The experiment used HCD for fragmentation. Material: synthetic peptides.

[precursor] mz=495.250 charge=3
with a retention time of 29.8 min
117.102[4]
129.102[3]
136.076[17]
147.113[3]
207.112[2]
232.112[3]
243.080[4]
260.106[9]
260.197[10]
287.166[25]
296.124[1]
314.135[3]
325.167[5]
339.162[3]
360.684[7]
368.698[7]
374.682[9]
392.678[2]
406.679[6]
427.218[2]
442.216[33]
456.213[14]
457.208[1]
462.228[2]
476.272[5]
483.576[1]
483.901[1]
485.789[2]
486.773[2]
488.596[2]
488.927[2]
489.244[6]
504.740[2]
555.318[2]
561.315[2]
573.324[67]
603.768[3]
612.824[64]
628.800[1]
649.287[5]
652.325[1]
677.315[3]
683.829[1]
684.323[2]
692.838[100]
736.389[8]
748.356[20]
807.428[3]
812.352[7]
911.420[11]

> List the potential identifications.
VC[Carbamidomethyl]GRGFAYPSELK 99%

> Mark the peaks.
ion	m/z
y1	147.113
y2	260.197
y4	476.272
y5	573.324
y5^2+	287.166
y6	736.389
y6^2+	368.698
y7	807.428
y11^2+	612.824
y12^2+	692.838
y12^3+	462.228
b2	260.106
b6	677.315
b6^2+	339.162
b7	748.356
b7^2+	374.682
b8	911.420
b8^2+	456.213
b9^2+	504.740
y1-H2O	129.102
y5-H2O	555.318
y12-H2O^2+	683.829
y12-NH3^2+	684.323
b11-H2O^2+	603.768
a2	232.112
p-H2O^3+	489.244
PSE-H2O internal	296.124
PSE internal	314.135
PSEL internal	427.218
imm Y	136.076